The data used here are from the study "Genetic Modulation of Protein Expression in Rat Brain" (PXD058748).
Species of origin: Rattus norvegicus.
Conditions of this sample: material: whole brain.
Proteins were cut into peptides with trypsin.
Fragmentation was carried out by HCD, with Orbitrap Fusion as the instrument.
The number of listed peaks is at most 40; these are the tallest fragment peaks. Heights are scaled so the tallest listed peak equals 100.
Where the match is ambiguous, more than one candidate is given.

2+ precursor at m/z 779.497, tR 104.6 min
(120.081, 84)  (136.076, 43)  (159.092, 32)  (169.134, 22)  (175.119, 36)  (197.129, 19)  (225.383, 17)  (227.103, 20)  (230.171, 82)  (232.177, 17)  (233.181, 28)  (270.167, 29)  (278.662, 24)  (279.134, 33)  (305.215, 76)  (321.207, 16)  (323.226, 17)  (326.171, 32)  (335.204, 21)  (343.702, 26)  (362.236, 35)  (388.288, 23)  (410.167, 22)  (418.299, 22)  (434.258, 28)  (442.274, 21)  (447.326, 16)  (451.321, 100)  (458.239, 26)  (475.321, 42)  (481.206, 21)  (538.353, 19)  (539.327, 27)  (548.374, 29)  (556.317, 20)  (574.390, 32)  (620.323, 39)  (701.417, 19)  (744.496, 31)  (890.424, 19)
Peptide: (tmtpro)-GLVLGIYSK(tmtpro), probability 90%
Elemental formula: C61[13C]14H126N12[15N]4O18; Bond coverage: 7 of 8; Protein: Cytosol aminopeptidase (Lap3, Q68FS4); Taxon: Rattus norvegicus
Peak annotations:
mz,ion
136.08,Y immonium
305.22,intact tag
362.24,b1
447.33,a2
451.32,y1
475.32,b2
538.35,y2
574.39,b3
701.42,y3
744.50,b5